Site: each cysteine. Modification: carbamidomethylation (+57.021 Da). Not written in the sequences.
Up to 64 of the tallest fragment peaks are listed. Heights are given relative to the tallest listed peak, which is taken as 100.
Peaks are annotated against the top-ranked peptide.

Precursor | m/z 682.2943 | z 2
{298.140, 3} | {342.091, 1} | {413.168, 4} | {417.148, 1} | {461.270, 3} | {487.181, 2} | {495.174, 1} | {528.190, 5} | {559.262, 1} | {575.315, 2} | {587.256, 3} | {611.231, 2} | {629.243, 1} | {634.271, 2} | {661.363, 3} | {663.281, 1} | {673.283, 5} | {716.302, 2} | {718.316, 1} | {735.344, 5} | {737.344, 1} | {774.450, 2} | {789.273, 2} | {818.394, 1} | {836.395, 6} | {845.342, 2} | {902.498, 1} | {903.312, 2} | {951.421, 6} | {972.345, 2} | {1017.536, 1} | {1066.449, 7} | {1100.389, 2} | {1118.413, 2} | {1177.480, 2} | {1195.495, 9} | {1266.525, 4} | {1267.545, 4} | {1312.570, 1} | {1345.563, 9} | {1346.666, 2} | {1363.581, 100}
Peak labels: 461.270 is y4, 575.315 is y5 +N, 735.344 is y6 +C, 836.395 is y7 +T, 951.421 is y8 +D, 1066.449 is y9 +D, 1195.495 is y10 +E, 1266.525 is y11 +A, 298.140 is b3 +PAE, 413.168 is b4 +D, 528.190 is b5 +D, 629.243 is b6 +T, 789.273 is b7 +C, 903.312 is b8 +N, 1118.413 is b10 +SQ, 718.316 is y6-17, 818.394 is y7-18, 1177.480 is y10-18, 611.231 is b6-18, 972.345 is b9-18, 1100.389 is b10-18, 673.283 is precursor-18(2+), 1363.581 is precursor
Proposed peptide: PAEDDTCNSQVK (near certain)
Modifications: only the fixed ones | Mass error: +1.4 ppm | Matched intensity: 81% | Bond coverage: 9 of 11 | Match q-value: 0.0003 | Organism: Mus musculus | Precursor neutral mass: 1362.574 Da | Cleavage: one end was not made by the enzyme

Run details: This one is from Mus musculus. Recorded for this sample: material: bone marrow myeloma cells; treatment: immunoprecipitation with anti-YBX1 antibody; extract: YBX1 immunoprecipitate, in-gel trypsin digest. Proteins were cut into peptides with trypsin. Instrument and fragmentation method: Q Exactive HF, CID.